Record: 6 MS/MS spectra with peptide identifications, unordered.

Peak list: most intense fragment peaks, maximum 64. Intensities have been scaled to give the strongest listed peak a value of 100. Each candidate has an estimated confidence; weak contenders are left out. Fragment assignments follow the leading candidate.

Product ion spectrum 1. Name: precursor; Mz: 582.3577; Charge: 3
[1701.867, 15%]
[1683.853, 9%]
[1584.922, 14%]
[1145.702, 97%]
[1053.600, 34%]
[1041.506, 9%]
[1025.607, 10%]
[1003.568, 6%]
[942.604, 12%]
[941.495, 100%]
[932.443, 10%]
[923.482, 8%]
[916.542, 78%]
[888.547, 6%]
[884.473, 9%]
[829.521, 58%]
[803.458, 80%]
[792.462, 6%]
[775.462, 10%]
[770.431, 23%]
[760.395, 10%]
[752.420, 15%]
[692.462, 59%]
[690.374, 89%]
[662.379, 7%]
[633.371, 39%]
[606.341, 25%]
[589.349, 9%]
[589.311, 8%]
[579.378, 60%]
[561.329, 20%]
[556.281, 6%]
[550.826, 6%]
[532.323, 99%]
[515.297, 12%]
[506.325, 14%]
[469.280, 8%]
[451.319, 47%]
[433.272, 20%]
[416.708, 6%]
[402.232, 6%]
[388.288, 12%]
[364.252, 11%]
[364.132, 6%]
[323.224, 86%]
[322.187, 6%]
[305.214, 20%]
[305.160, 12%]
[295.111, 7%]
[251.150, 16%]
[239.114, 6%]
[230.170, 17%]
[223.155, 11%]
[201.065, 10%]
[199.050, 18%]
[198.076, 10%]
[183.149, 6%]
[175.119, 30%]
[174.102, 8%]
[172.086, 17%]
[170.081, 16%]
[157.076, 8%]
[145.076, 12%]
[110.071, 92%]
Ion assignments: {"451.319": "y1", "579.378": "y2", "692.462": "y3", "829.521": "y4", "942.604": "y5", "433.272": "b1", "561.329": "b2", "690.374": "b3", "803.458": "b4", "916.542": "b5", "1053.600": "b6", "662.379": "a3", "775.462": "a4", "888.547": "a5", "1025.607": "a6", "223.155": "internal-IH-CO", "251.150": "internal-IH", "110.071": "imm(H)", "305.214": "intact tag"}
Possible identities: {"[TMTpro]-QQEIIHLQK[TMTpro]": "firm"}
Theoretical neutral mass: 1744.0492 Da

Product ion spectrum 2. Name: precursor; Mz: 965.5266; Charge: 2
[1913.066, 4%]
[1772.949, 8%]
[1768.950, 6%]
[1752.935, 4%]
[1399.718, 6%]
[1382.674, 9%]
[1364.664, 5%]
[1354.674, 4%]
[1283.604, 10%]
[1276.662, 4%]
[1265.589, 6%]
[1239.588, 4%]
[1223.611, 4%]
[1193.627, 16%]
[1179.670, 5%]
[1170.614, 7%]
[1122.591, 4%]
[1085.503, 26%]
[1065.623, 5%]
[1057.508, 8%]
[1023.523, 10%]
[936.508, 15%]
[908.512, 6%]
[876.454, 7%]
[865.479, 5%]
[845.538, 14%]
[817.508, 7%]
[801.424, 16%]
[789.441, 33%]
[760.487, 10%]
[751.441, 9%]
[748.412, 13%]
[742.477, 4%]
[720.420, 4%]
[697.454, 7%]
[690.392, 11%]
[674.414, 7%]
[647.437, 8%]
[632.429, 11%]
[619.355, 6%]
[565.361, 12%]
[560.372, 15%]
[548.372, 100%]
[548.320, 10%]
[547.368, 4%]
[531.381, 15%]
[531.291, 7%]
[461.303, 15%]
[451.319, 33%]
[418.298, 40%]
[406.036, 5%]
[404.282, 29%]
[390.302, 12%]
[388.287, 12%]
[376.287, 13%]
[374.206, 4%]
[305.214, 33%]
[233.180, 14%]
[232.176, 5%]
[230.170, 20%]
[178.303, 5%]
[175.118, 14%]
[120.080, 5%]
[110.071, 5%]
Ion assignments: {"451.319": "y1", "548.372": "y2", "647.437": "y3", "845.538": "y5", "404.282": "b1", "461.303": "b2", "560.372": "b3", "674.414": "b4", "789.441": "b5", "936.508": "b6", "1085.503": "b7", "1283.604": "b9", "1382.674": "b10", "1265.589": "b9-H2O", "1364.664": "b10-H2O", "376.287": "a1", "908.512": "a6", "1057.508": "a7", "1354.674": "a10", "120.080": "imm(F)", "305.214": "intact tag"}
Possible identities: {"[+304.2071]-VGVNDFC[+45.9877]PTVPK[+304.2071]": "good"}

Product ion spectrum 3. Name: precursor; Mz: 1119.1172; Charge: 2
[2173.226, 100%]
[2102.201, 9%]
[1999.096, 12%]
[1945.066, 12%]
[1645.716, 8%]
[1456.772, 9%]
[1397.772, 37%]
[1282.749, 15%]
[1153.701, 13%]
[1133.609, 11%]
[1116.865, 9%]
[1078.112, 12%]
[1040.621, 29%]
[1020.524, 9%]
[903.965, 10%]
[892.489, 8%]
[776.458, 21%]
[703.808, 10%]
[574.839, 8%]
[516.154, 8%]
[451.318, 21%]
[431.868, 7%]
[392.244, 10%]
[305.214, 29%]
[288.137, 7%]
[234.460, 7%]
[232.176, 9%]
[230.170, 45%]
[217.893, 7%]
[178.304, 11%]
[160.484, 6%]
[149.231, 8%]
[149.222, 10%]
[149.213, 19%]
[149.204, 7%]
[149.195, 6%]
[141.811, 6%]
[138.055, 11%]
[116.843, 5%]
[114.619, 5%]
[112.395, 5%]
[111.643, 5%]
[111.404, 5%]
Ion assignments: {"451.318": "y1", "392.244": "b1", "1040.621": "b4", "1153.701": "b5", "1282.749": "b6", "1397.772": "b7", "776.458": "y4-CH4SO", "1020.524": "y6-CH4SO", "1133.609": "y7-CH4SO", "305.214": "intact tag"}
Possible identities: {"[TMTpro]-SSK[TMTpro]ELEDM[Oxidation]NQK[TMTpro]": "firm"}
Theoretical neutral mass: 2236.2191 Da

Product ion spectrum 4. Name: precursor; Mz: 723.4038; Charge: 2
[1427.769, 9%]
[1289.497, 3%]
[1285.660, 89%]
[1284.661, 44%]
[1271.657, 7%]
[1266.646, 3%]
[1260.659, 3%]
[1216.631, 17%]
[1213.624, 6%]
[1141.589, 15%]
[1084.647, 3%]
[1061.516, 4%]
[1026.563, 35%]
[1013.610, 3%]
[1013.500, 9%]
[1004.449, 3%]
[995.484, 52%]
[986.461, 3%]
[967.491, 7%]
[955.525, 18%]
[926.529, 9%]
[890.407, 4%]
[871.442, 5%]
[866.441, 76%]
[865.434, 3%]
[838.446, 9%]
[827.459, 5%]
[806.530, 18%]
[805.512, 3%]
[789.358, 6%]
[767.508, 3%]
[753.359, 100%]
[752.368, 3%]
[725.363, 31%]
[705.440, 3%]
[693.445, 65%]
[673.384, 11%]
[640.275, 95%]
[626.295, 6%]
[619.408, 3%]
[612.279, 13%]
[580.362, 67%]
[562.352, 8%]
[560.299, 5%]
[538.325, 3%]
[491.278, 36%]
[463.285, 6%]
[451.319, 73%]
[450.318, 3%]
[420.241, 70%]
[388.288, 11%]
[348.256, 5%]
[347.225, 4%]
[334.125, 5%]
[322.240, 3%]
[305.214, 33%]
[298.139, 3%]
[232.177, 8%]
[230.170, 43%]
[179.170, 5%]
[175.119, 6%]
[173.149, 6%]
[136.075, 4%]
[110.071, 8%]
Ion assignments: {"451.319": "y1", "580.362": "y2", "693.445": "y3", "806.530": "y4", "955.525": "y5", "1026.563": "y6", "420.241": "b1", "491.278": "b2", "640.275": "b3", "753.359": "b4", "866.441": "b5", "995.484": "b6", "562.352": "y2-H2O", "463.285": "a2", "612.279": "a3", "725.363": "a4", "838.446": "a5", "967.491": "a6", "334.125": "internal-AC[+45.9877]I", "305.214": "intact tag"}
Possible identities: {"[+304.2071]-DAC[+45.9877]IIEK[+304.2071]": "good"}

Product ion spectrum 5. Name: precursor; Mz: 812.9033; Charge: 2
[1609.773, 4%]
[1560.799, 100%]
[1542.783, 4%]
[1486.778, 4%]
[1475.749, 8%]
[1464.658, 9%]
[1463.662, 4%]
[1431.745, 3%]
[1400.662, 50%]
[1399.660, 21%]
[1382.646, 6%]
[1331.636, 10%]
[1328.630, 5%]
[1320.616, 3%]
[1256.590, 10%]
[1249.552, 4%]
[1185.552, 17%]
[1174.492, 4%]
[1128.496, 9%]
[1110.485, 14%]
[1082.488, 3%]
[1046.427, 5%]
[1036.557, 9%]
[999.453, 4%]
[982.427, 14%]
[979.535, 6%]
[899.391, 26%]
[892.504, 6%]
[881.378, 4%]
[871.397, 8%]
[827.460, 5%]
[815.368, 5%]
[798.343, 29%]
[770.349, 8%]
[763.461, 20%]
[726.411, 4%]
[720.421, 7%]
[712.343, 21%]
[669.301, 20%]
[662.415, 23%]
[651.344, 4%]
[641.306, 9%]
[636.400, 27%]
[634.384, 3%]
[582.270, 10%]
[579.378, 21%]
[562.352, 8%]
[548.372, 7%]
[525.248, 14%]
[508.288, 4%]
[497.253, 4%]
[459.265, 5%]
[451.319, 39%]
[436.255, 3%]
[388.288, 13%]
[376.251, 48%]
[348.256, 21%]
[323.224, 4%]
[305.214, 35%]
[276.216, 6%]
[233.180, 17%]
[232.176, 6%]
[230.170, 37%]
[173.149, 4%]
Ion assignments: {"451.319": "y1", "579.378": "y2", "726.411": "y3", "827.460": "y4", "1249.552": "y8", "376.251": "b1", "525.248": "b2", "582.270": "b3", "669.301": "b4", "798.343": "b5", "899.391": "b6", "1046.427": "b7", "1174.492": "b8", "562.352": "y2-NH3", "662.415": "y3-CH4SO", "763.461": "y4-CH4SO", "892.504": "y5-CH4SO", "979.535": "y6-CH4SO", "1036.557": "y7-CH4SO", "1185.552": "y8-CH4SO", "881.378": "b6-H2O", "982.427": "b7-CH4SO", "1110.485": "b8-CH4SO", "348.256": "a1", "497.253": "a2", "641.306": "a4", "770.349": "a5", "871.397": "a6", "305.214": "intact tag"}
Possible identities: {"[+304.2071]-AC[+45.9877]GSETM[+15.9949]QK[+304.2071]": "good"}

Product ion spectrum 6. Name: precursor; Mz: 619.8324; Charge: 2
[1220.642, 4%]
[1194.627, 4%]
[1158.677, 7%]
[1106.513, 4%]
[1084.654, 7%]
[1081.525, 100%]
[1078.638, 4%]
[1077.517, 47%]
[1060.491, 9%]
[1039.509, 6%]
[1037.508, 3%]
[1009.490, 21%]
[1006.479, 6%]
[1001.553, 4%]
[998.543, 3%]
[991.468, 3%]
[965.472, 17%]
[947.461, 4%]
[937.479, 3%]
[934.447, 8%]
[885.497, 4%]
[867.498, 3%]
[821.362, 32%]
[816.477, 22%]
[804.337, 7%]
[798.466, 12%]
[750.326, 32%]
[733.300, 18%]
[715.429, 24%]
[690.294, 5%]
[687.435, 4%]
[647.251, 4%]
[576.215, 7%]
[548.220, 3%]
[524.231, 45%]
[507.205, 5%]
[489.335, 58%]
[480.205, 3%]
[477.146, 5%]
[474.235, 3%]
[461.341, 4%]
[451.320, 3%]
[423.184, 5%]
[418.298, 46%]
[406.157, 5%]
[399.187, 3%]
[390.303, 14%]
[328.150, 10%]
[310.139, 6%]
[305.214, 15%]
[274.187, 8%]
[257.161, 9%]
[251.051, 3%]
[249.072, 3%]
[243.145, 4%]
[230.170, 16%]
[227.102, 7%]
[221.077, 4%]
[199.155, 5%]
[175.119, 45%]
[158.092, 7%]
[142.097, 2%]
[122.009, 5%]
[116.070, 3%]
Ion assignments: {"175.119": "y1", "274.187": "y2", "423.184": "y3", "524.231": "y4", "750.326": "y6", "821.362": "y7", "418.298": "b1", "489.335": "b2", "715.429": "b4", "816.477": "b5", "965.472": "b6", "158.092": "y1-NH3", "257.161": "y2-NH3", "406.157": "y3-NH3", "507.205": "y4-NH3", "733.300": "y6-NH3", "804.337": "y7-NH3", "798.466": "b5-H2O", "947.461": "b6-H2O", "390.303": "a1", "461.341": "a2", "687.435": "a4", "937.479": "a6", "221.077": "internal-C[+45.9877]V-CO", "227.102": "internal-PE", "249.072": "internal-C[+45.9877]V", "251.051": "internal-TC[+45.9877]", "310.139": "internal-PET-H2O", "328.150": "internal-PET", "399.187": "internal-APET", "477.146": "internal-PETC[+45.9877]", "576.215": "internal-PETC[+45.9877]V", "305.214": "intact tag"}
Possible identities: {"[+304.2071]-LAPETC[+45.9877]VR": "good"}

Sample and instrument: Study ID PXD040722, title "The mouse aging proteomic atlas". The sample originates from Mus musculus. Proteolysis: trypsin. Mass spectrometer: Orbitrap Fusion Lumos.